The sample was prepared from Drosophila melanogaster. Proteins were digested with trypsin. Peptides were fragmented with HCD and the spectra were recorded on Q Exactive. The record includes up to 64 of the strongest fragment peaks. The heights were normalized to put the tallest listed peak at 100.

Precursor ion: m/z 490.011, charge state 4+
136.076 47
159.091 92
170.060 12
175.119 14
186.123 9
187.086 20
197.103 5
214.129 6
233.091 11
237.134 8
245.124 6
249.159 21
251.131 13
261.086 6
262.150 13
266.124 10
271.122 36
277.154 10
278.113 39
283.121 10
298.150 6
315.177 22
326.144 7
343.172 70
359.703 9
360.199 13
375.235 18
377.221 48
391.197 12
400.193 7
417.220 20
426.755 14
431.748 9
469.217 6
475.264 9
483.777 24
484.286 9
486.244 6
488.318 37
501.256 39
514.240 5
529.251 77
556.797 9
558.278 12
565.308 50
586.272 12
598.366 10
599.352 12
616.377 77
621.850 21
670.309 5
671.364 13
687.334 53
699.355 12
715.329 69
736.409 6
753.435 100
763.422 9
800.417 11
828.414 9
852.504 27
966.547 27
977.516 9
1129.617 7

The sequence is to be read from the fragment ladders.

The precursor m/z of 490.011 at charge 4+ translates to a neutral mass of 1956.015 Da.

From a start of water plus a proton (19.018), the y ions read from the C-terminal end:
y1 175.119: +156.101 = R
y2 262.150: +87.031 = S
y3 375.235: +113.085 = L/I
y4 488.318: +113.083 = L/I
y5 616.377: +128.059 = Q
y6 753.435: +137.058 = H
y7 852.504: +99.069 = V
y8 966.547: +114.043 = N
y9 1129.617: +163.070 = Y
MH+ - last y ion: 827.41 = a gap (residues unknown)

Starting from a proton (1.007), the b series reads from the N-terminus:
b2 214.129: +213.122 = a gap (could be G + R, or N + V, in either order)
b3 343.172: +129.043 = E
b4 529.251: +186.079 = W
b5 715.329: +186.078 = W
b6 828.414: +113.085 = L/I

Together the steps give {213.122}EWWLYNVHQLLSR, with each open stretch written as its mass. L is written for L/I.

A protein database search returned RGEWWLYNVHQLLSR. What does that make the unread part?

213.122: RG, 213.123 by calculation
Whole peptide: calculated 1956.012 Da, measured 1956.015.

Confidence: 99%
Annotated peaks:
imm. Y	136.08
imm. W	159.09
y1	175.12
b2-NH3	197.10
b2	214.13
internal VH	237.13
y2-NH3	245.12
internal LY-CO	249.16
y2	262.15
internal HQ	266.12
internal LY	277.15
internal YN	278.11
a3	315.18
b3-NH3	326.14
b3	343.17
y3	375.24
y6++	377.22
internal LYN	391.20
y7++	426.76
y8-NH3++	475.26
y8++	483.78
y4	488.32
a4	501.26
internal YNVH	514.24
b4	529.25
y9-NH3++	556.80
y9++	565.31
y5-H2O	598.37
y5-NH3	599.35
y5	616.38
y10++	621.85
a5	687.33
b5	715.33
y6-NH3	736.41
y6	753.44
a6	800.42
b6	828.41
y7	852.50
y8	966.55
y9	1129.62